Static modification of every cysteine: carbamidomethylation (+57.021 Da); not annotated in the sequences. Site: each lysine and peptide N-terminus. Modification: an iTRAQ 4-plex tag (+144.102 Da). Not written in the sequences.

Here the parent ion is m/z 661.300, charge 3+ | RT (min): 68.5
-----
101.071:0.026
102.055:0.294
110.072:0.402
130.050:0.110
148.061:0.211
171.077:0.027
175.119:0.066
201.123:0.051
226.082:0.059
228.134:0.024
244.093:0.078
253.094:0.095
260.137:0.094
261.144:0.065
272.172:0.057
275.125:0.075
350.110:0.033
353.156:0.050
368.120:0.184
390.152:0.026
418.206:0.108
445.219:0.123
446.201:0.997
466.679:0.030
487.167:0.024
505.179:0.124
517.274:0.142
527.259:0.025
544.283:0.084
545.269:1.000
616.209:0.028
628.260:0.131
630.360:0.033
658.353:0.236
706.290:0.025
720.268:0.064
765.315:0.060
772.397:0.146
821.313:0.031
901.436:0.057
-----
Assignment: DGQ[Deamidated]VINETSQHHDDLE - 95%
PTMs: deamidation on Q3; Molecular formula: C78[13C]3H124N23[15N]O34; Theoretical neutral mass: 1980.8783 Da; Share of listed intensity explained: 88%; Cleavages seen: 10 of 15; From protein: Vimentin (Vim, P20152); Location: 451-466; Taxon: Mus musculus; Neutral mass: 1980.878 Da; Residues whose order the peaks leave open: G2-Q3, T8-Q10, H12-D14
Assigned peaks: y1 (148.06); y2 (261.14); y5 (628.26); y6 (765.32); b1 (260.14); b3 (446.20); b4 (545.27); b5 (658.35); b6 (772.40); b7 (901.44); y1-18 (130.05); b4-18 (527.26); a3 (418.21); a4 (517.27); a5 (630.36); int(NE-18) (226.08); int(IN) (228.13); int(NE) (244.09); int(HD) (253.09); int(HH) (275.13); int(SQH) (353.16); int(HDD) (368.12); int(HHD) (390.15); int(HHDD) (505.18); Imm-Q (101.07); Imm-E (102.06); Imm-H (110.07)

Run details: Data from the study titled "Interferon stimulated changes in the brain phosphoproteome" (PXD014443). Sample organism: Mus musculus. Experimental condition: material: primary astrocytes; extract: singly phosphorylated peptides; fraction: 2. Enzyme used for proteolysis: trypsin. Tandem mass spectra were obtained on Q Exactive.